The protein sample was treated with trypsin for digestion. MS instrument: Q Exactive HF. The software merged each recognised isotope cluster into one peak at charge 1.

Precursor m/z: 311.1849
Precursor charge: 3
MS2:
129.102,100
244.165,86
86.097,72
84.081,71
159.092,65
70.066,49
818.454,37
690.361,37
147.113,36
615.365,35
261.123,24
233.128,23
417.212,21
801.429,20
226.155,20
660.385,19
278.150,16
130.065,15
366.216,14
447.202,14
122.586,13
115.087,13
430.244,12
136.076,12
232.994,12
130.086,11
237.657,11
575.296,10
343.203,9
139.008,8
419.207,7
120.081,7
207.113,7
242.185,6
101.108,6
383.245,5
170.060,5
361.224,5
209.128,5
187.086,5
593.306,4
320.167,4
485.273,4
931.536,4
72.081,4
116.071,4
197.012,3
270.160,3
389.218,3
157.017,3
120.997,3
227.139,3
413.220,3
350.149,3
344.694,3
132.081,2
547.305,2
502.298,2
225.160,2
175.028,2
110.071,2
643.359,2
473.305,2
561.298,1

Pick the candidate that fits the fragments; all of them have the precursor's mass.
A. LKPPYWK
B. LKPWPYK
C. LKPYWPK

LKPYWPK, option C. Totals of matched b and y ions: 5 for A, 5 for B and 10 for C.

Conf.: 99%
Fragment ions: immonium P = 70.07, immonium K-NH3 = 84.08, immonium L/I = 86.10, immonium K = 101.11, y2++ = 122.59, y1-H2O = 129.10, y1-NH3 = 130.09, immonium Y = 136.08, y1 = 147.11, immonium W = 159.09, y3-NH3++ = 207.11, b2-NH3 = 225.16, y2-H2O = 226.16, y2-NH3 = 227.14, int PY-CO = 233.13, b2 = 242.19, y2 = 244.17, int PY = 261.12, b5++ = 344.69, int YW = 350.15, int KPY = 389.22, y3-NH3 = 413.22, y3 = 430.24, int PYW = 447.20, b4-NH3 = 485.27, b4 = 502.30, y4-H2O = 575.30, y4 = 593.31, y5 = 690.36, y6-NH3 = 801.43, y6 = 818.45, parent = 931.54